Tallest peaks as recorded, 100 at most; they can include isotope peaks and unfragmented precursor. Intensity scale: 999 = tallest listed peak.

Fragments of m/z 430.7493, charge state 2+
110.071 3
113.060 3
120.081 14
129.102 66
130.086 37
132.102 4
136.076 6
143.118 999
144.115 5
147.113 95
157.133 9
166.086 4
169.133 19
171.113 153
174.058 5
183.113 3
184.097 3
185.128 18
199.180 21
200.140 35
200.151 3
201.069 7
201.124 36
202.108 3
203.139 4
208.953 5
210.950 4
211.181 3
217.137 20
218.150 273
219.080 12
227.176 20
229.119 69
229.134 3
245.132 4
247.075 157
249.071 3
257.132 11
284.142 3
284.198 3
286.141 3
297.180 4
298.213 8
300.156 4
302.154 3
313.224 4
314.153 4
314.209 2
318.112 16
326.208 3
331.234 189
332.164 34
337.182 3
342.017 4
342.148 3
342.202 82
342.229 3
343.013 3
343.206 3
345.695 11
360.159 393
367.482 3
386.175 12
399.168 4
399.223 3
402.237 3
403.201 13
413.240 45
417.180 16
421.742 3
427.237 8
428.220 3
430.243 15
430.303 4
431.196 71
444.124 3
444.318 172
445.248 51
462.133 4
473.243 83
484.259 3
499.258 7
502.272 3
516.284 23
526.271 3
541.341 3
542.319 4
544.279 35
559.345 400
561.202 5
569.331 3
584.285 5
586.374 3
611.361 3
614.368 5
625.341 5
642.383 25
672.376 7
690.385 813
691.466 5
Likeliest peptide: GLMDIIAK 99%
Modifications: none
Calculated monoisotopic mass: 859.4837 Da
Precursor mass error: +0.4 ppm
Explained intensity: 89%
Bond coverage: 7 of 7
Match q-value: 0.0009
Peptide ends: one end was not made by the enzyme
Residues whose order the peaks leave open: none
Peak annotations: y1 (147.113); y2 (218.150); y3 (331.234); y4 (444.318); y5 (559.345); y6 (690.385); y6 2+ (345.695); y7 2+ (402.237); b2 (171.113); b3 (302.154); b4 (417.180); y1-H2O (129.102); y1-NH3 (130.086); y2-H2O (200.140); y2-NH3 (201.124); y3-H2O (313.224); y3-NH3 (314.209); y5-NH3 (542.319); y6-H2O (672.376); y6-NH3 2+ (337.182); b3-H2O (284.142); b4-H2O (399.168); b6-H2O (625.341); a2 (143.118); p-H2O 2+ (421.742); internal IA-CO (157.133); internal IA (185.128); internal II-CO (199.180); internal LM-CO (217.137); internal MD-CO (219.080); internal II (227.176); internal DI (229.119); internal LM (245.132); internal MD (247.075); internal IIA (298.213); internal DII (342.202); internal LMD (360.159); internal DIIA (413.240); internal LMDI (473.243); internal DII isotope (343.206)

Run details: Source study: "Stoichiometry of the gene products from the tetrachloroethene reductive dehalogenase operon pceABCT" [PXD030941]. Proteolysis was carried out with trypsin. Instrument = Orbitrap Exploris 480.